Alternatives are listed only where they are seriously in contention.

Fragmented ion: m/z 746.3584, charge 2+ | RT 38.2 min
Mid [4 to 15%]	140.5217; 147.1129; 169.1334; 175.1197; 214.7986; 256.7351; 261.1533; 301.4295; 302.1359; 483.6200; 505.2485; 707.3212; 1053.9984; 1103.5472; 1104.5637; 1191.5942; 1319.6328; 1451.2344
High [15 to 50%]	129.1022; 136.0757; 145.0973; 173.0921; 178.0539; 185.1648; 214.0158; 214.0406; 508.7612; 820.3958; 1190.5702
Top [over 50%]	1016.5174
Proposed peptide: TAESSPVLSD(+57.02)C(+57.02)LR
Certainty: 60%
Could also be: something unlisted, probability 40%
Explained peaks: 175.12 y1+ | 707.32 y5+ | 820.40 y6+ | 1016.52 y8+ | 508.76 y8++ | 1103.55 y9+ | 1190.57 y10+ | 1319.63 y11+ | 173.09 b2+ | 302.14 b3+ | 145.10 a2+

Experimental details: The sample material stems from Danio rerio. Conditions of this sample: material: gastrointestinal tract. Digestion was done with trypsin. Instrument used: Q Exactive HF. Fragmentation used: HCD.